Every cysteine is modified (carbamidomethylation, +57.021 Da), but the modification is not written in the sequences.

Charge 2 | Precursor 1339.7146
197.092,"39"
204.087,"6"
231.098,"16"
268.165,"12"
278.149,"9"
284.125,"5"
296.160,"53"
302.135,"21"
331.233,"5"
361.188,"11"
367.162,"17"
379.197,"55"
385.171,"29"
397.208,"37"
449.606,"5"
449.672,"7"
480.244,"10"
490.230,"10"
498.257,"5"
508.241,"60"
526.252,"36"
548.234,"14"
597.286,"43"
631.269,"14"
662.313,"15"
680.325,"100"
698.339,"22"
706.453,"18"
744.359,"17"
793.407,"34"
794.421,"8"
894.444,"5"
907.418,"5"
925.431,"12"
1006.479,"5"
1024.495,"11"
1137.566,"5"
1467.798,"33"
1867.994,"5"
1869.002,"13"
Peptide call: [+42.0106]-PGVTEATITGLEPGTEYTIYVIALK [0.90]
Monoisotopic mass: 2677.4102 Da
Intensity explained: 79%
Bond coverage: 10 of 24
Source protein: Fibronectin (FN1, P02751)
Location: 2044-2068
Taxon: Homo sapiens
Neutral mass: 2677.415 Da
Stretches of unproven order: P1-G2, T9-E12, P13-I19, Y20-I22, A23-K25
Fragment ions:
ion	m/z
b2	197.092
TE internal	231.098
a3	268.165
b3-H2O	278.149
EPG internal	284.125
b3	296.160
TEA internal	302.135
y3	331.233
b4-H2O	379.197
EPGT internal	385.171
b4	397.208
a5	498.257
b5-H2O	508.241
b5	526.252
PGTEY internal	548.234
b6	597.286
b7-H2O	680.325
b7	698.339
y6	706.453
b8-H2O	793.407
b9-H2O	894.444
y13	1467.798
y17	1867.994

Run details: Species: Homo sapiens. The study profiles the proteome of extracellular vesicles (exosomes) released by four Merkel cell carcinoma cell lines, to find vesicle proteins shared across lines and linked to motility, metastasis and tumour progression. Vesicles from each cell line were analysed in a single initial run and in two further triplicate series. For digestion, trypsin was used. The fragmentation method was HCD.